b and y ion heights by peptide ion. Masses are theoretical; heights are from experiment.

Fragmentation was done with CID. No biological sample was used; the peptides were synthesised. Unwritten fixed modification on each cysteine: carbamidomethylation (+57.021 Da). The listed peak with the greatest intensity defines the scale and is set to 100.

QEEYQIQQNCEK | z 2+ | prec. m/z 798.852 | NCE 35
258.108 5 b2
276.155 4 y2
387.151 13 b3
436.186 23 y3
460.219 1 y7^2+
524.248 5 y8^2+
550.214 64 b4
550.229 64 y4
605.780 24 y9^2+
670.301 12 y10^2+
678.273 92 b5
678.288 92 y5
806.346 58 y6
919.416 100 b7
919.430 100 y7
1047.474 73 b8
1047.489 73 y8
1161.517 5 b9
1210.552 33 y9
1321.548 1 b10
1339.595 20 y10
1450.590 11 b11
1468.637 2 y11

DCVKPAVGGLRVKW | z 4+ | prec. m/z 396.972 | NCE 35
167.100 1 y2^2+
196.792 1 y4^3+
205.097 9 y1
252.118 4 b4^2+
272.501 4 y7^3+
276.065 19 b2
305.524 8 y8^3+
329.203 3 y9^3+
333.192 3 y2
336.163 5 b6^2+
351.227 7 y5^2+
361.554 40 y10^3+
375.133 10 b3
385.210 13 b11^3+
404.252 6 y11^3+
408.248 42 y7^2+
418.233 1 b12^3+
432.261 2 y3
437.275 100 y12^3+
442.718 1 b9^2+
457.782 31 y8^2+
490.618 10 y13^3+
493.301 15 y9^2+
499.260 1 b10^2+
503.228 6 b4
541.827 90 y10^2+
577.311 1 b11^2+
588.362 2 y4
600.281 1 b5
626.845 1 b12^2+
655.409 1 y12^2+
671.318 4 b6
701.446 1 y5
758.467 1 y6
770.387 1 b7
815.489 1 y7
827.408 1 b8
914.557 1 y8

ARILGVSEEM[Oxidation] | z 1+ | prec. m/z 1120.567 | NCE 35
341.230 2 b3
454.314 3 b4
511.170 3 y4
511.335 3 b5
610.239 6 y5
610.404 6 b6
667.260 3 y6
697.436 4 b7
780.344 3 y7
826.478 66 b8
893.428 3 y8
955.521 100 b9
1049.530 1 y9

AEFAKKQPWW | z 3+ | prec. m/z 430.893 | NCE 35
201.087 15 b2
205.097 6 y1
274.147 1 b5^2+
338.195 1 b6^2+
348.155 1 b3
391.176 1 y2
402.224 1 b7^2+
419.193 4 b4
436.742 1 y6^2+
472.261 5 y7^2+
488.229 2 y3
543.790 10 b9^2+
545.795 100 y8^2+
610.317 8 y9^2+
616.288 1 y4
675.382 1 b6
744.383 1 y5
803.441 1 b7
872.478 1 y6

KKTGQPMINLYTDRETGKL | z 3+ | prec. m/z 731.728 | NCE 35
208.137 1 b4^2+
257.197 4 b2
260.197 2 y2
272.166 1 b5^2+
274.158 1 y5^2+
317.218 2 y3
352.208 5 y6^2+
358.245 2 b3
386.213 1 b7^2+
415.266 1 b4
418.266 5 y4
442.755 4 b8^2+
460.246 1 y8^2+
499.776 7 b9^2+
543.325 10 b5
556.318 13 b10^2+
598.320 6 y10^2+
637.850 8 b11^2+
640.378 4 b6
655.341 6 y11^2+
703.410 15 y6
711.883 11 y12^2+
745.887 8 b13^2+
771.418 7 b7
777.403 1 y13^2+
818.437 6 y7
823.938 5 b14^2+
825.930 43 y14^2+
884.502 8 b8
888.459 23 b15^2+
889.959 6 y15^2+
918.470 25 y16^2+
919.484 21 y8
938.983 14 b16^2+
967.494 32 b17^2+
968.993 100 y17^2+
998.545 7 b9
1031.541 20 b18^2+
1033.041 32 y18^2+
1082.548 19 y9
1111.629 3 b10
1195.632 3 y10
1274.693 1 b11
1309.675 4 y11
1375.740 1 b12
1422.759 1 y12
1490.767 2 b13
1553.799 1 y13
1650.852 1 y14

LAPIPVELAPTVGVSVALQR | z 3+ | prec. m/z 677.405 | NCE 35
244.153 4 y4^2+
282.181 2 b3
303.178 12 y2
337.203 4 y6^2+
386.737 3 y7^2+
395.265 15 b4
415.248 4 y8^2+
416.262 45 y3
487.299 100 y4
492.318 7 b5
515.306 5 y10^2+
563.833 21 y11^2+
586.367 34 y5
591.386 16 b6
599.351 16 y12^2+
673.399 8 y6
720.414 6 y14^2+
720.429 6 b7
769.949 2 y15^2+
772.468 21 y7
818.475 37 y16^2+
829.489 23 y8
833.513 20 b8
875.017 6 y17^2+
904.550 27 b9
923.543 30 y18^2+
959.062 10 y19^2+
1001.603 1 b10
1029.605 1 y10
1102.651 5 b11
1126.658 4 y11
1197.695 1 y12
1201.719 5 b12
1258.741 16 b13
1310.779 1 y13
1357.809 1 b14
1543.909 1 b16

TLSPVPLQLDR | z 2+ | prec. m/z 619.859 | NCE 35
175.119 1 y1
215.139 7 b2
290.146 1 y2
302.171 9 b3
322.690 1 y5^2+
371.216 4 y6^2+
399.224 1 b4
403.230 2 y3
420.751 2 y7^2+
469.277 30 y8^2+
498.292 10 b5
512.793 100 y9^2+
531.289 1 y4
569.335 1 y10^2+
595.345 1 b6
644.373 1 y5
708.429 1 b7
741.425 36 y6
836.488 1 b8
840.494 1 y7
937.547 37 y8
949.572 1 b9
1024.579 27 y9
1064.599 1 b10
1137.663 1 y10

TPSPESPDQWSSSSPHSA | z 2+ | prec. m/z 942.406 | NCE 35
286.140 3 b3
314.146 12 y3
383.193 4 b4
411.199 23 y4
473.207 1 y9^2+
498.231 9 y5
512.235 11 b5
537.236 1 y10^2+
585.263 9 y6
599.267 12 b6
643.276 4 y12^2+
672.295 19 y7
686.792 11 y13^2+
696.320 1 b7
751.313 2 y14^2+
759.327 45 y8
799.840 100 y15^2+
811.347 29 b8
843.356 74 y16^2+
854.366 46 b16^2+
891.882 20 y17^2+
897.882 41 b17^2+
945.406 6 y9
1073.465 25 y10
1125.485 14 b10
1188.492 11 y11
1212.517 7 b11
1285.544 81 y12
1299.549 4 b12
1372.576 47 y13
1386.581 6 b13
1473.613 17 b14
1501.619 5 y14
1570.666 3 b15
1598.672 26 y15
1685.704 9 y16
1782.757 1 y17

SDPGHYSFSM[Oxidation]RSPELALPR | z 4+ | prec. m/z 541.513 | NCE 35
175.119 24 y1
193.132 2 y3^2+
203.066 100 b2
228.650 8 y4^2+
272.172 30 y2
285.192 17 y5^2+
300.119 2 b3
329.135 2 b6^2+
346.873 2 y9^3+
357.140 4 b4
372.651 5 b7^2+
385.256 46 y3
398.240 8 y7^2+
424.896 27 y11^3+
427.849 26 b11^3+
441.756 4 y8^2+
446.185 30 b8^2+
456.293 77 y4
473.919 12 y12^3+
489.701 16 b9^2+
494.199 9 b5
502.929 21 y13^3+
519.806 9 y9^2+
557.284 5 y14^3+
563.219 2 b10^2+
569.377 37 y5
593.598 81 b16^3+
602.970 13 y15^3+
621.977 19 y16^3+
631.293 12 b17^3+
636.840 60 y11^2+
641.269 5 b11^2+
654.328 13 y17^3+
684.786 6 b12^2+
692.670 12 y18^3+
698.420 15 y6
710.374 11 y12^2+
733.312 2 b13^2+
744.295 3 b7
753.890 16 y13^2+
795.472 4 y7
797.833 88 b14^2+
835.422 4 y14^2+
854.375 52 b15^2+
882.504 3 y8
889.894 35 b16^2+
891.363 22 b8
903.951 1 y15^2+
932.462 1 y16^2+
946.436 1 b17^2+
978.395 1 b9
1185.641 1 y10

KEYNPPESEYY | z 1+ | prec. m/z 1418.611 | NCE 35
421.208 1 b3
474.187 1 y3
535.251 1 b4
561.219 1 y4
632.304 1 b5
690.262 1 y5
729.357 1 b6
787.314 4 y6
858.399 6 b7
884.367 100 y7
945.431 4 b8
998.410 5 y8
1074.474 14 b9
1161.474 2 y9
1237.537 20 b10
1290.516 1 y10